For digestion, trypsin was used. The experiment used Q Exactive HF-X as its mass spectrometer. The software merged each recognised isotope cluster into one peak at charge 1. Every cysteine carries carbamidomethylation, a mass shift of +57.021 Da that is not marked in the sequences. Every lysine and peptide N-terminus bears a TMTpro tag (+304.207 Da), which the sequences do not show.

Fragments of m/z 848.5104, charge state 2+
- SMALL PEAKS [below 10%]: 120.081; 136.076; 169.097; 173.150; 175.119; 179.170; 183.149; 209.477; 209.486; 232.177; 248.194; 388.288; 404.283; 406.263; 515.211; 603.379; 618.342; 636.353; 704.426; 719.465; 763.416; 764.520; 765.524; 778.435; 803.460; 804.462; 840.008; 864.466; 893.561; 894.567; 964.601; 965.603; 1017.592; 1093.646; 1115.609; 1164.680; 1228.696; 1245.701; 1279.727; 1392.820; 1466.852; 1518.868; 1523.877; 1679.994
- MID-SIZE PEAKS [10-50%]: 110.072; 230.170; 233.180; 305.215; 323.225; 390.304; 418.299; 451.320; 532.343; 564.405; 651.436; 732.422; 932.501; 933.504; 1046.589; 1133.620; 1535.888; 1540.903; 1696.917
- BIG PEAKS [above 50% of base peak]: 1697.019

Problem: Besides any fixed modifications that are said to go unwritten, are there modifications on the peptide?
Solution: None.

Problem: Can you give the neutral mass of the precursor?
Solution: It comes to 1695.006 Da, via (m/z − 1.00728) × 2.

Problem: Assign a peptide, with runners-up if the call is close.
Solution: LNAEAEISLK - 99%

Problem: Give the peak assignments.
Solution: 451.320 y1, 564.405 y2, 651.436 y3, 764.520 y4, 893.561 y5, 964.601 y6, 1093.646 y7, 1164.680 y8, 418.299 b1, 532.343 b2, 603.379 b3, 732.422 b4, 803.460 b5, 932.501 b6, 1245.701 b9, 390.304 a1, 704.426 a4, 305.215 intact tag